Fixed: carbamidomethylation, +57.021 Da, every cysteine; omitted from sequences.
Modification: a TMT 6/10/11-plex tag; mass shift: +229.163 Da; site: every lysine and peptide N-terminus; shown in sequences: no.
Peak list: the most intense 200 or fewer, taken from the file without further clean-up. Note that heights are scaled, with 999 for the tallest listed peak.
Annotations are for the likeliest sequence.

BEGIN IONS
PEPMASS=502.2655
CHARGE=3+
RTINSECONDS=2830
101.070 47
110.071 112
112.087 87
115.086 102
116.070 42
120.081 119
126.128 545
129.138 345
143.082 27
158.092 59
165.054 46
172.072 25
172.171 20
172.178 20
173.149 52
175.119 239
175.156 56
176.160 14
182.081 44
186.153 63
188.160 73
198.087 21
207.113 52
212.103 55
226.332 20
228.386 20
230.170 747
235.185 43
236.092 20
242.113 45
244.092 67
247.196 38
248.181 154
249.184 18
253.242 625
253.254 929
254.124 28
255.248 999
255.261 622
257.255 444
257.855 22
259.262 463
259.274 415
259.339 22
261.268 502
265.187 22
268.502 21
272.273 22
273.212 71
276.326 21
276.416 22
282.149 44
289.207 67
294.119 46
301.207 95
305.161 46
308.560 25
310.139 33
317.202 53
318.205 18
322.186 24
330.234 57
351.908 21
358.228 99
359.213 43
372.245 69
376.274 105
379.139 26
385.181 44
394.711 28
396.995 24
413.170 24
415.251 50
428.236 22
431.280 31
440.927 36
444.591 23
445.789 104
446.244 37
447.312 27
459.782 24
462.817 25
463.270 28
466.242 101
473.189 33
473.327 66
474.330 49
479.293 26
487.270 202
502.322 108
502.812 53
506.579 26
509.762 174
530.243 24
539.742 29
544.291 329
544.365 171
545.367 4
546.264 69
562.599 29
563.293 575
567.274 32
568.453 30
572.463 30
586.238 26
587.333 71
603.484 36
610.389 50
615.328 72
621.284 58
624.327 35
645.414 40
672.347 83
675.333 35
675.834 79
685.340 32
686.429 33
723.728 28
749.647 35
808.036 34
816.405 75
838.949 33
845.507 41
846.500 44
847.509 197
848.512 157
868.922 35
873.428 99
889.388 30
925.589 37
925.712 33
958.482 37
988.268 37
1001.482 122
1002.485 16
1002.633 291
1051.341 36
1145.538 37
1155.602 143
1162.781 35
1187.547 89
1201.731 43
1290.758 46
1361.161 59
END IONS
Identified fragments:
- 175.119: y_1 +R
- 322.186: y_2 +F
- 466.242: y_4 +GS
- 563.293: y_5 +P
- 282.149: y_5^2+
- 509.762: y_10^2+
- 567.274: y_11^2+ +N[Deamidated]
- 301.207: b_1 +A
- 372.245: b_2 +A
- 487.270: b_3 +N[Deamidated]
- 544.291: b_4 +G
- 615.328: b_5 +A
- 672.347: b_6 +G
- 158.092: y_1-NH3
- 305.161: y_2-NH3
- 546.264: y_5-NH3
- 816.405: y_7-NH3
- 873.428: y_8-NH3
- 1001.482: y_10-NH3
- 1187.547: y_12-NH3
- 273.212: a_1
- 587.333: a_5
- 242.113: int(PGS)
- 244.092: int(AN[Deamidated]G)
- 112.087: imm(R-NH3)
- 120.081: imm(F)
- 230.170: cleaved tag
- 126.128: tag reporter
- 129.138: tag reporter
- 1002.485: y_10-NH3 isotope
ID: AAN[Deamidated]GAGNRPGSFR (99%)
Precursor mass error: +0.1 ppm; Explained intensity: 32%; Bond coverage: 10 of 12; Neutral mass: 1503.775 Da

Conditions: The sample was prepared from Mytilus galloprovincialis. Conditions of this sample: material: oocytes; multiplexed conditions: seawater control, DMSO 1.5 M, ethylene glycol 1.5 M, each cryoprotectant with flash freezing or monitored slow freezing; fraction: 4. Digestion: trypsin. Data acquired on LTQ Orbitrap Elite.